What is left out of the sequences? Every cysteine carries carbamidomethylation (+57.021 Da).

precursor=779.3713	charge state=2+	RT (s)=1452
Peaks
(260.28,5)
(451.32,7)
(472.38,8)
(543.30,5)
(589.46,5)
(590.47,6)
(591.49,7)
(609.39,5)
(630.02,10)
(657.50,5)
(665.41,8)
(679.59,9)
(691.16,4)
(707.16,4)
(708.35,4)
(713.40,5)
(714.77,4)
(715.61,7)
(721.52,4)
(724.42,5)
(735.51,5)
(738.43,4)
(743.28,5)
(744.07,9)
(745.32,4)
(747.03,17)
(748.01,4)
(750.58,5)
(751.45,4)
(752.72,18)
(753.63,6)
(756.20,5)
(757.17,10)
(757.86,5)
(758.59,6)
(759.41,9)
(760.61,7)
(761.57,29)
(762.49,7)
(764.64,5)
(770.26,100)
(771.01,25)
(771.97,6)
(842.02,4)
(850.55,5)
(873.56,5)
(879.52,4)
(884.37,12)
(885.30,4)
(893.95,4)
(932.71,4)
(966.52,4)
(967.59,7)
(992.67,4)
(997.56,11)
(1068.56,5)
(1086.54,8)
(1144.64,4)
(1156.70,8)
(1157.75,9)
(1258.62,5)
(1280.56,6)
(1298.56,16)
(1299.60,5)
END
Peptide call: EAVNFICDHPDIK - near certain
Formula: C68H104N18O22S
Monoisotopic mass: 1556.7293 Da
Mass error: -0.8 ppm
Taxon: Equus caballus
Order not fixed by the main ion series: E1-A2, P10-D11, I12-K13
Fragment annotation: {"260.28": "y2", "472.38": "y4", "543.30": "b5-H2O", "609.39": "y5", "630.02": "y10^2", "679.59": "y11^2", "724.42": "y6", "770.26": "precursor-H2O^2", "884.37": "y7", "885.30": "y7 M+1", "997.56": "y8", "1068.56": "b9-H2O", "1086.54": "b9", "1144.64": "y9", "1258.62": "y10", "1280.56": "b11-H2O", "1298.56": "b11", "1299.60": "b11 M+1"}

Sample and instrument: Material from Equus caballus was analysed. The protease used was trypsin. Acquisition was done on Orbitrap Fusion. Low-resolution MS/MS; allow 0.5 m/z on fragment masses.